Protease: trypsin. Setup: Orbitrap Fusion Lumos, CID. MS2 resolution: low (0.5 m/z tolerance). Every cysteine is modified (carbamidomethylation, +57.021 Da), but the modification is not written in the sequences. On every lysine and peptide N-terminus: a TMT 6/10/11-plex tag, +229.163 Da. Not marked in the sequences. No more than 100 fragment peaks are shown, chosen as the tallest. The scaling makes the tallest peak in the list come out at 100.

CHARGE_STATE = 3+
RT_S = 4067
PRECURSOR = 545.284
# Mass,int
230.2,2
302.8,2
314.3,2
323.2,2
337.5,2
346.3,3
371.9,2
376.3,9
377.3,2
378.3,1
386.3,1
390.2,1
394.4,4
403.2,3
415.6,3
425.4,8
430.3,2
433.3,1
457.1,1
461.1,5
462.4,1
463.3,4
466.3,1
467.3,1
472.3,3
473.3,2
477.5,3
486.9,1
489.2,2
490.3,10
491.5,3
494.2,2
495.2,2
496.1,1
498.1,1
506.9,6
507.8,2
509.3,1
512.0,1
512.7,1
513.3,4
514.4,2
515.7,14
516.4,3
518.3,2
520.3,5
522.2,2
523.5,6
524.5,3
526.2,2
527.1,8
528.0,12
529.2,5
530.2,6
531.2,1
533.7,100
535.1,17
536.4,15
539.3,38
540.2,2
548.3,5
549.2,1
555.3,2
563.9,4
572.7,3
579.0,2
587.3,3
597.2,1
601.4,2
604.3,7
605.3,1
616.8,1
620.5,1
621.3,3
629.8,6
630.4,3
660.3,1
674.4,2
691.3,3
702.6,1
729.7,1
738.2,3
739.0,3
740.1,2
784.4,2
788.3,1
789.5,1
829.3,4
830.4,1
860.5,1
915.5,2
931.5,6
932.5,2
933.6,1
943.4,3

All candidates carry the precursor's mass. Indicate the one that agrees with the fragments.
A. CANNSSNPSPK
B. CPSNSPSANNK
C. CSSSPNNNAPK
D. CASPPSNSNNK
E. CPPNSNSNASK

Candidate D.

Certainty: 0.99
Ions assigned:
- 376.3: y1
- 490.3: y2
- 604.3: y3
- 691.3: y4
- 403.2: y5 2+
- 461.1: b2
- 548.3: b3
- 829.3: b6
- 943.4: b7
- 515.7: b8 2+
- 572.7: b9 2+
- 629.8: b10 2+
- 674.4: y4-NH3
- 530.2: b3-H2O
- 520.3: a3
- 535.1: y8-H2O 2+ or y8-NH3 2+
- 539.3: p-H2O 3+
- 377.3: y1 isotope
- 491.5: y2 isotope
- 531.2: b3-H2O isotope
- 549.2: b3 isotope
- 605.3: y3 isotope
- 830.4: b6 isotope